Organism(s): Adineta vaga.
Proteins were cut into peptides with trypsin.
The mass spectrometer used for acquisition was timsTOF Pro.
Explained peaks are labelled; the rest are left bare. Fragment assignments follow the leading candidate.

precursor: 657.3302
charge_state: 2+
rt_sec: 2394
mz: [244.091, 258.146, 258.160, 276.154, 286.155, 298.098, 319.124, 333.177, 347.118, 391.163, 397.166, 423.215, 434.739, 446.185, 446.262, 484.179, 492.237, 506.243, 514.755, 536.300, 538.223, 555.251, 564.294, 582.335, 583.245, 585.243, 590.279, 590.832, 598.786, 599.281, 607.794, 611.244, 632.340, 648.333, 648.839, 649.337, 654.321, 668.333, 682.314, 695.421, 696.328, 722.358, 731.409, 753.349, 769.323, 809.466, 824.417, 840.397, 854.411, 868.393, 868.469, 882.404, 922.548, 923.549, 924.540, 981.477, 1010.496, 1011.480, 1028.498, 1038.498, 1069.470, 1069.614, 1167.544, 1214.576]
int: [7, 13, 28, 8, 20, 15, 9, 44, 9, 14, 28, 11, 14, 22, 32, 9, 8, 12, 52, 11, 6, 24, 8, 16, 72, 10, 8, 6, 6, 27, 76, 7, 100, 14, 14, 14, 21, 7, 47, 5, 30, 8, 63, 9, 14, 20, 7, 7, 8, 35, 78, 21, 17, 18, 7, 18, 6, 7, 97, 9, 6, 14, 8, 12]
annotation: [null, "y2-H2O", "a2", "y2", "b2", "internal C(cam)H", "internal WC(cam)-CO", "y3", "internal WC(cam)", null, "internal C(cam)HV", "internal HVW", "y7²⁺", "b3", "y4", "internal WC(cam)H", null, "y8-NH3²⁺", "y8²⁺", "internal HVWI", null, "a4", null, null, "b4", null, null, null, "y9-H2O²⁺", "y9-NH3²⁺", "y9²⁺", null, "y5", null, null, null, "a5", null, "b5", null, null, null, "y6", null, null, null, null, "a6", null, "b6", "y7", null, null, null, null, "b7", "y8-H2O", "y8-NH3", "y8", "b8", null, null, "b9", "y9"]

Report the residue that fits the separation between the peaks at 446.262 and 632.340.
The distance between the peaks is 186.078, which fits the residue mass of tryptophan (W), 186.079.

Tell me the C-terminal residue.
The residue is lysine (K).

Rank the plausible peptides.
VWC(cam)HVWIGEK
Confidence: 0.99

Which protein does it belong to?
Uncharacterized protein (EDS130_LOCUS18194, A0A814LNV1, Adineta ricciae), residues 384 to 393 (other genes whose proteins hold it: 8).

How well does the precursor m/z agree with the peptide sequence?
Error +5.5 ppm vs. calculated m/z 657.3266.